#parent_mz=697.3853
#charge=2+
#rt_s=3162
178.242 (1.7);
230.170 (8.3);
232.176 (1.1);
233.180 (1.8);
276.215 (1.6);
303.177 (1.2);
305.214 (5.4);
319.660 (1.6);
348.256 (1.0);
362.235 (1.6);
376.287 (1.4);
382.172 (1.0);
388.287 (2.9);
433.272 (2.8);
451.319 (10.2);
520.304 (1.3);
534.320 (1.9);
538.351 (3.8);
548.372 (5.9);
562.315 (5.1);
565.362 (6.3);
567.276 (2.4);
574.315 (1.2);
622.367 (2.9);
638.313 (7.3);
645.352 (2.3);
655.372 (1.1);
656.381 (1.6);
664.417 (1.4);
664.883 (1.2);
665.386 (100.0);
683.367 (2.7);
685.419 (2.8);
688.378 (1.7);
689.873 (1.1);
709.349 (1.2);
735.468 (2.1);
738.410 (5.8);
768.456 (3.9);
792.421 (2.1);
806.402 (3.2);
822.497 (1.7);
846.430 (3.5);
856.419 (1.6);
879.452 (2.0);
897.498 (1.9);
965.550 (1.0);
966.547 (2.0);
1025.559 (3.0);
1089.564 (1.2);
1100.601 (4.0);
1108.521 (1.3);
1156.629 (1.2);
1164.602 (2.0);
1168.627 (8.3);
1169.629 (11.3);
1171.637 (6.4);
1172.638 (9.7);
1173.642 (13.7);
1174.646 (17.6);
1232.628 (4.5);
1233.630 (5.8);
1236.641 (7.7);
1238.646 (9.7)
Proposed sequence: [TMTpro]-GAEM[Oxidation]FSK[TMTpro]
Chance of being right: 0.90
Not ruled out: none
Mods: a TMTpro tag on the N-terminus, oxidation on M4 and a TMTpro tag on K7; Molecular formula: C49[13C]14H102N10[15N]4O18S; Monoisotopic mass: 1392.7568 Da; Taxon: Homo sapiens; Measured neutral mass: 1392.756 Da
Ion assignments:
| m/z | ion |
|---|---|
| 305.214 | tag ion |
| 362.235 | b1 |
| 433.272 | b2 |
| 451.319 | y1 |
| 534.320 | a3 |
| 538.351 | y2 |
| 562.315 | b3 |
| 645.352 | b4-CH4SO |
| 665.386 | prec-CH4SO++ |
| 685.419 | y3 |
| 688.378 | prec-H2O++ |
| 709.349 | b4 |
| 768.456 | y4-CH4SO |
| 792.421 | b5-CH4SO |
| 856.419 | b5 |
| 879.452 | b6-CH4SO |
| 897.498 | y5-CH4SO |

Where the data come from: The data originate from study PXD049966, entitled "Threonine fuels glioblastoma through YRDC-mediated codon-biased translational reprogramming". Sample organism: Homo sapiens. Sample conditions: strain: GSC456; material: glioblastoma stem cells; health: glioblastoma; fraction: 04. Digest: trypsin. Acquired on Orbitrap Fusion Lumos with HCD.